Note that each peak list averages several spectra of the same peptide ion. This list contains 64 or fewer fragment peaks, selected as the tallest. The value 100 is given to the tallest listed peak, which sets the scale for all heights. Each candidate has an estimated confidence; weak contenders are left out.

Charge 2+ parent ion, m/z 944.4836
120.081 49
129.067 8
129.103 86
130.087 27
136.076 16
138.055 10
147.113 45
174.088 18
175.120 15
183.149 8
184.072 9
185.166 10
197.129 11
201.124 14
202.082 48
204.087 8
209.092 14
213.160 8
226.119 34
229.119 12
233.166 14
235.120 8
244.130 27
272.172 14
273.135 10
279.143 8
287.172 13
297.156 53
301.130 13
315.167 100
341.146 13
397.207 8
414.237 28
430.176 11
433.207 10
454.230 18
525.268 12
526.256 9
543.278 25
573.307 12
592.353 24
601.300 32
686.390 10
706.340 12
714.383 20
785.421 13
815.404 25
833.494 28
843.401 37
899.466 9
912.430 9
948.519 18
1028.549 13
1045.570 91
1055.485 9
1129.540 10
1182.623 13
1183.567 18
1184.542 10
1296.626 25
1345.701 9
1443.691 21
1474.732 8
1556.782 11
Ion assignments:
- 147.113: y1
- 592.353: y5
- 833.494: y8
- 948.519: y9
- 1045.570: y10
- 1182.623: y11
- 1345.701: y12
- 1474.732: y13
- 202.082: b2
- 315.167: b3
- 414.237: b4
- 543.278: b5
- 706.340: b6
- 843.401: b7
- 1055.485: b9
- 1296.626: b12
- 1443.691: b13
- 1556.782: b14
- 129.103: y1-H2O
- 130.087: y1-NH3
- 244.130: y2-NH3
- 1028.549: y10-NH3
- 184.072: b2-H2O
- 297.156: b3-H2O
- 397.207: b4-NH3
- 525.268: b5-H2O
- 526.256: b5-NH3
- 174.088: a2
- 287.172: a3
- 815.404: a7
- 129.067: internal-GA
- 185.166: internal-IV-CO
- 201.124: internal-SI
- 213.160: internal-IV
- 229.119: internal-VE
- 235.120: internal-HP
- 273.135: internal-YH-CO
- 301.130: internal-YH
- 341.146: internal-PN(+0.98)GA
- 430.176: internal-EYH
- 454.230: internal-PN(+0.98)GAI
- 601.300: internal-PN(+0.98)GAIF
- 120.081: imm(F)
- 136.076: imm(Y)
Proposed sequence: NSIVEYHPN(+0.98)GAIFIANK 99%
Mods: deamidation on N9
Calculated mass: 1886.9527 Da
Explained intensity: 81%
Backbone bonds with an ion: 12 of 16
Order not shown by the fragments: N1-S2, G10-I12, A15-N16

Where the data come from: Sample species: Escherichia coli. Tandem mass spectra were obtained by HCD.